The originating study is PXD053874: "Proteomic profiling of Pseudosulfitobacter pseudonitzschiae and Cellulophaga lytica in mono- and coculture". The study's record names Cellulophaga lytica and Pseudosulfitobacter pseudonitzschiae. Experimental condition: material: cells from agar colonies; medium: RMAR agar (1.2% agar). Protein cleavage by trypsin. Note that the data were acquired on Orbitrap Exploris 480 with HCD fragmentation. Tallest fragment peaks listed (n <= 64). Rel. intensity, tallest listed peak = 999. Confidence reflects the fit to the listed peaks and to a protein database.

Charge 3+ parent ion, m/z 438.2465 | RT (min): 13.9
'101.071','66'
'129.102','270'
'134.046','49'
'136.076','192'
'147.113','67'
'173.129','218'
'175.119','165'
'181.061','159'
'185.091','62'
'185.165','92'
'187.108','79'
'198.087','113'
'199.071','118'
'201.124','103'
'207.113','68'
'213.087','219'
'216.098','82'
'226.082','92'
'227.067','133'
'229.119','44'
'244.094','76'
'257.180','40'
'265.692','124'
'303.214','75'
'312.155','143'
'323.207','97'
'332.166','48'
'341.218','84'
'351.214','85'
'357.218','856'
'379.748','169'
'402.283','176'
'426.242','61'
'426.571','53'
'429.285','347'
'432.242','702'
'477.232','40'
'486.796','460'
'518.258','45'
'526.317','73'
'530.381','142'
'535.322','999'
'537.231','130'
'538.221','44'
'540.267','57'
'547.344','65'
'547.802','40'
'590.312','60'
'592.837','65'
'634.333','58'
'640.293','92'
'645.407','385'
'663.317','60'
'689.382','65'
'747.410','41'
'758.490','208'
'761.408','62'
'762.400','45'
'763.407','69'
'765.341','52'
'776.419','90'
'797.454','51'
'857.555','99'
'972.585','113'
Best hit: QDPDVIDKVKR
ID confidence: very strong, 99%
Elemental formula: C56H97N17O19 | Theoretical neutral mass: 1311.7147 Da | Error: +2.3 ppm | Share of listed intensity explained: 71% | From protein: Cytochrome c oxidase subunit 2 (Celly_1862, F0RCI8) | Location: 274-284 | Observed mass: 1311.718 Da
Ion assignments: 175.12 [y1], 303.21 [y2], 402.28 [y3], 530.38 [y4], 265.69 [y4++], 645.41 [y5], 323.21 [y5++], 758.49 [y6], 379.75 [y6++], 857.56 [y7], 429.29 [y7++], 972.59 [y8], 486.80 [y8++], 535.32 [y9++], 357.22 [y9+++], 592.84 [y10++], 244.09 [b2], 257.18 [y4-NH3++], 526.32 [y9-H2O++], 226.08 [b2-H2O], 227.07 [b2-NH3], 537.23 [b5-H2O], 538.22 [b5-NH3], 765.34 [b7-H2O], 101.07 [a1], 216.10 [a2], 432.24 [parent-H2O+++], 185.09 [int. DP-CO], 201.12 [int. ID-CO], 213.09 [int. DP], 229.12 [int. ID], 312.16 [int. PDV], 540.27 [int. PDVID]